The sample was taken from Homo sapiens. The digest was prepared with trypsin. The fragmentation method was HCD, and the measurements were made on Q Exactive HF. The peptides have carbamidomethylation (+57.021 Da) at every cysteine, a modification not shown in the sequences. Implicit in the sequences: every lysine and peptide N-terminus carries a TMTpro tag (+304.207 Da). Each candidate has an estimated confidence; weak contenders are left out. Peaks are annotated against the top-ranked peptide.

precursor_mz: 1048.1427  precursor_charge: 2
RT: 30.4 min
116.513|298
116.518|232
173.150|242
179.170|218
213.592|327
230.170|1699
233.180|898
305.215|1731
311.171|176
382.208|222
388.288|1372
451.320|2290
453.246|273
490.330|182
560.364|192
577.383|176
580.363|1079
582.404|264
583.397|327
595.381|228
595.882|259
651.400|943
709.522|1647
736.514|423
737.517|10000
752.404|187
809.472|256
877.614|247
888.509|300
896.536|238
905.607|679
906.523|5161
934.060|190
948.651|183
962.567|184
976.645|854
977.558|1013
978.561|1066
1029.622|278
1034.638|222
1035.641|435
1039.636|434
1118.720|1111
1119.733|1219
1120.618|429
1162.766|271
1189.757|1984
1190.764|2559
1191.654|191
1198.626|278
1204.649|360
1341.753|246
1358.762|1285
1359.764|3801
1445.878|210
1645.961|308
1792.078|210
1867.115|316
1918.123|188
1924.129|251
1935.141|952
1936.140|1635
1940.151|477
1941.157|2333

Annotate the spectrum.
305.22,cleaved tag
311.17,internal-PAAA
382.21,internal-PAAAA
451.32,y1
453.25,internal-PAAAAA
580.36,y2
595.38,b7(2+)
595.88,b7(2+)+i
651.40,y3
709.52,a1
737.52,b1
809.47,y5
877.61,a3
888.51,y6-H2O
905.61,b3
906.52,y6
948.65,a4
976.65,b4
977.56,y7
978.56,y7+i
1039.64,prec-NH3(2+)
1118.72,b6
1119.73,b6+i
1189.76,b7
1190.76,b7+i
1358.76,y12

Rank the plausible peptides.
#1 KPAAAAAPGTAEK 99%